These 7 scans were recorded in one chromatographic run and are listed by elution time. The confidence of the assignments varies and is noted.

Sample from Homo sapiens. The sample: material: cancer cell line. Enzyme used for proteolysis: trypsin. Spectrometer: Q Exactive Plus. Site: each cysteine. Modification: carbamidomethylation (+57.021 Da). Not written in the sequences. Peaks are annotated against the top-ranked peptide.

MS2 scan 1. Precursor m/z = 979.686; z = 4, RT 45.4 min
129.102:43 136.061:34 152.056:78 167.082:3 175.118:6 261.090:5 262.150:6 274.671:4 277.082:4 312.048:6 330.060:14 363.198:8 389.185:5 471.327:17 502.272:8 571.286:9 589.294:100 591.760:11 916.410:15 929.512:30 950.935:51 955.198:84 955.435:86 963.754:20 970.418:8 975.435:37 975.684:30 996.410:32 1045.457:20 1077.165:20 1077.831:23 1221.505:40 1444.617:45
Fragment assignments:
ion	m/z
y1 +R	175.118
y2 +S	262.150
y3 +T	363.198
y27^3	996.410
b3 +KME	389.185
b4 +L	502.272
b5 +S	589.294
b8 +LNI	929.512
y9-H3PO4	916.410
y10-H3PO4	1045.457
y11-H3PO4^2	591.760
y23-H3PO4^2	1221.505
b5-H2O	571.286
parent-H3PO4^4	955.198
parent-NH3^4	975.435
internal-ME	261.090
parent-NH3^4 M+1	975.684
Best match: KMELSLNIPVNHGPQEESCGSSQLHENSGS[+79.9663]PETSR, probability 80%; alternatively KMELSLNIPVNHGPQEESCGSSQLHENS[+79.9663]GSPETSR, probability 10%
The site of the modification is ambiguous.

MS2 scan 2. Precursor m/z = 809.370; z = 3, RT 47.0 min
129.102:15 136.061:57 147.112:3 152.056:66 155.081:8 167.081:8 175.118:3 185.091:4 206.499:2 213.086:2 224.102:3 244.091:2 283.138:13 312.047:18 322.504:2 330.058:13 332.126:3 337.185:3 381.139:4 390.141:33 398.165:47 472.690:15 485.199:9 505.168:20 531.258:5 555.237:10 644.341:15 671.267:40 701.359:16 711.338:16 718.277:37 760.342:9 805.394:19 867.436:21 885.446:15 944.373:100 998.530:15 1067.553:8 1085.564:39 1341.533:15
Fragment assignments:
ion	m/z
y1 +K	147.112
y2 +Y[+79.9663]	390.141
y3 +D	505.168
y6 +GGV	718.277
y8 +PE	944.373
y8^2	472.690
y12	1341.533
y12^2	671.267
b5	531.258
b6 +L	644.341
b7 +G	701.359
b9 +PS	885.446
b10 +L	998.530
b11 +S	1085.564
y1-H2O	129.102
b9-H2O	867.436
b11-H2O	1067.553
internal-GP	155.081
internal-PS-H2O	167.081
internal-PS	185.091
internal-DP	213.086
internal-QD	244.091
internal-PGQ	283.138
internal-EAM	332.126
internal-PGQD	398.165
internal-PEGGVD	555.237
Best match: KAEAMLGPSLSPGQDPEGGVDY[+79.9663]K, probability 99%
Intensity explained: 69%; Order not fixed by the main ion series: K1-M5, P8-S9, P12-D15, P16-E17, G18-V20

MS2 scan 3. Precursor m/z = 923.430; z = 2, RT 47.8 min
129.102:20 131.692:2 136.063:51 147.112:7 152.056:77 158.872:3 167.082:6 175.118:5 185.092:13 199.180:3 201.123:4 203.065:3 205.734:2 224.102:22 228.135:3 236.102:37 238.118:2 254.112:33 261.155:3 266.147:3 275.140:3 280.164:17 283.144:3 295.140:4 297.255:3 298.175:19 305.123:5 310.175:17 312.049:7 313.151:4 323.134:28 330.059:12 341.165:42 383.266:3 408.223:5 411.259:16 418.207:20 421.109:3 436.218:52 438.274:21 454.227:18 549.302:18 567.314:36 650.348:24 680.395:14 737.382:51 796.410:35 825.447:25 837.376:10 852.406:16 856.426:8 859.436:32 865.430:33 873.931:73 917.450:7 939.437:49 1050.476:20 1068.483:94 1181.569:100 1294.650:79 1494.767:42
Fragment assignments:
ion	m/z
y1 +K	147.112
y2 +Y	310.175
y3 +K	438.274
y5 +PD	650.348
y6 +S	737.382
y7 +D	852.406
y8 +S	939.437
y9 +E	1068.483
y10 +I	1181.569
y11 +L	1294.650
y13 +SL	1494.767
y14^2 +P	796.410
y1-H2O	129.102
y9-H2O	1050.476
b3-H3PO4	254.112
b4-H2O	421.109
b5-H3PO4	454.227
b6-H3PO4	567.314
b7-H3PO4	680.395
internal-SP-H2O	167.082
internal-SP	185.092
internal-SL	201.123
internal-SD	203.065
internal-PSL-H2O	280.164
internal-PSL	298.175
internal-PSLL	411.259
Best match: S[+79.9663]SPSLLIESDSPDKYK, probability 60%; alternatively SS[+79.9663]PSLLIESDSPDKYK, probability 35%
The site of the modification is ambiguous.

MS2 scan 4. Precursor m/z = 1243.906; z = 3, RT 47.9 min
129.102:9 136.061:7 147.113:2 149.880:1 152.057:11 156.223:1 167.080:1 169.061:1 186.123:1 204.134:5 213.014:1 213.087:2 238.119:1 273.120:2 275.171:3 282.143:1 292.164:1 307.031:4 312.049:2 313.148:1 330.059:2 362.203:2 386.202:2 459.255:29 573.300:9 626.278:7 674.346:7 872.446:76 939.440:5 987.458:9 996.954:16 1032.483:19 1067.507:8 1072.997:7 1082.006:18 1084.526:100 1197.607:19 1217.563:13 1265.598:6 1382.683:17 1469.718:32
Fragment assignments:
ion	m/z
y1 +K	147.113
y2 +G	204.134
y3 +A	275.171
y4 +S	362.203
y5 +P	459.255
y6 +N	573.300
y7 +T	674.346
y9 +PT	872.446
y11 +PD	1084.526
y12 +L	1197.607
y14 +GQ	1382.683
y15 +S	1469.718
b2 +KY	292.164
y1-H2O	129.102
y2-H2O	186.123
y11-NH3	1067.507
b17-H3PO4^2	939.440
b18-H3PO4^2	996.954
b19-H3PO4^2	1032.483
b20-H3PO4^2	1082.006
internal-PD	213.087
internal-SGQ	273.120
internal-TNP	313.148
internal-SGQL	386.202
internal-PDPTTN	626.278
Best match: KYTLENKEEGSLS[+79.9663]DTEADAVSGQLPDPTTNPSAGK, probability 30%; alternatively KYTLENKEEGS[+79.9663]LSDTEADAVSGQLPDPTTNPSAGK, probability 30%; alternatively KYT[+79.9663]LENKEEGSLSDTEADAVSGQLPDPTTNPSAGK, probability 25%; alternatively KYTLENKEEGSLSDT[+79.9663]EADAVSGQLPDPTTNPSAGK, probability 15%
The site of the modification is ambiguous.

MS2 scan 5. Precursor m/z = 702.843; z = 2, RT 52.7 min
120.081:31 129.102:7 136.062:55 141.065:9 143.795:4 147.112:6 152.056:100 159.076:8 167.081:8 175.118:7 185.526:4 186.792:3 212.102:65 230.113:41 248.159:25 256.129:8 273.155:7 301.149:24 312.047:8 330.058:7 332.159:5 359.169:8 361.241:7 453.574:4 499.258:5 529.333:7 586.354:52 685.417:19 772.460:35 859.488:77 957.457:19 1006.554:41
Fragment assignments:
ion	m/z
y1 +K	147.112
y2 +T	248.159
y3 +I	361.241
y9	957.457
b2 +AS	159.076
b3 +A	230.113
b4 +A	301.149
y1-H2O	129.102
y5-H3PO4	529.333
y6-H3PO4	586.354
y7-H3PO4	685.417
y8-H3PO4	772.460
y9-H3PO4	859.488
y10-H3PO4	1006.554
b2-H2O	141.065
b3-H2O	212.102
a4	273.155
F immonium	120.081
Best match: ASAAFSSVGS[+79.9663]VITK, probability 99%
Intensity explained: 68%; Order not fixed by the main ion series: A1-S2, S6-V11

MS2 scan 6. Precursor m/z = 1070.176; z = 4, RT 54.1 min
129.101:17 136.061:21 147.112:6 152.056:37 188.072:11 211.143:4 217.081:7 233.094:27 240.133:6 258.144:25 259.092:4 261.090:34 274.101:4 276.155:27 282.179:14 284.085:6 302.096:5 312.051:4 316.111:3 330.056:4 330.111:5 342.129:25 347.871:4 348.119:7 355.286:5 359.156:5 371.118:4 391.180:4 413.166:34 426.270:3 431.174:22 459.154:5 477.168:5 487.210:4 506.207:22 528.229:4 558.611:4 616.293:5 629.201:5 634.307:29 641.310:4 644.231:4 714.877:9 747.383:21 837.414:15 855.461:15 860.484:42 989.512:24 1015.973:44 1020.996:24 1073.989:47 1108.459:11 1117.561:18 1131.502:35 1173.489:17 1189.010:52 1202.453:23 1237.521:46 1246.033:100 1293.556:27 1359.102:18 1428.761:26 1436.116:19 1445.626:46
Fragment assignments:
ion	m/z
y1 +K	147.112
y2 +E	276.155
y3 +D	391.180
y4 +D	506.207
y5 +K	634.307
y6 +I	747.383
y7 +L	860.484
y8 +E	989.512
y14^2	837.414
y14^3	558.611
y18^2	1073.989
y19^2 +D	1131.502
y20^2 +D	1189.010
y25^2	1445.626
b2 +ME	261.090
b3 +S	348.119
b4 +E	477.168
y1-H2O	129.101
y2-H2O	258.144
y5-H2O	616.293
y21-H2O^2	1237.521
b3-H2O	330.111
b4-H2O	459.154
b7-H2O	644.231
a2	233.094
internal-ES	217.081
internal-EE	259.092
internal-SEG	274.101
internal-ADD	302.096
internal-EEG	316.111
internal-KDD	359.156
Best match: MESEGGADDS[+79.9663]AEEGDLLDDDDNEDRGDDQLELIKDDEK, probability 85%; alternatively MES[+79.9663]EGGADDSAEEGDLLDDDDNEDRGDDQLELIKDDEK, probability 5%
The site of the modification is ambiguous.
Intensity explained: 50%; Order not fixed by the main ion series: M1-E2, G5-E13, G14-D18, D21-D24, R25-L30

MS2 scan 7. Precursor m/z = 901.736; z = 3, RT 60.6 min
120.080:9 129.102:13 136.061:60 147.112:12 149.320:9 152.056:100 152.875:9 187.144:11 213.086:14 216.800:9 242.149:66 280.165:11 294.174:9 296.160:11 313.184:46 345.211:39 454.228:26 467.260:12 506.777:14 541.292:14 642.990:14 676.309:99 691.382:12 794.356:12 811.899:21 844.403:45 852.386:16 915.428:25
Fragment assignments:
ion	m/z
y1 +K	147.112
y3 +PT	345.211
y6 +GNC	676.309
b2 +IQ	242.149
b3 +A	313.184
y1-H2O	129.102
y8-H3PO4	844.403
y9-H3PO4	915.428
b3-NH3	296.160
internal-PD	213.086
internal-PDLQ	454.228
Best match: IQALQTACPDLQLS[+79.9663]AAS[+79.9663]VGNCPTK, probability 85%; alternatively IQALQT[+79.9663]ACPDLQLSAAS[+79.9663]VGNCPTK, probability 5%
The site of the modification is ambiguous.
Intensity explained: 54%; Order not fixed by the main ion series: I1-Q2, L4-V18, G19-C21, P22-T23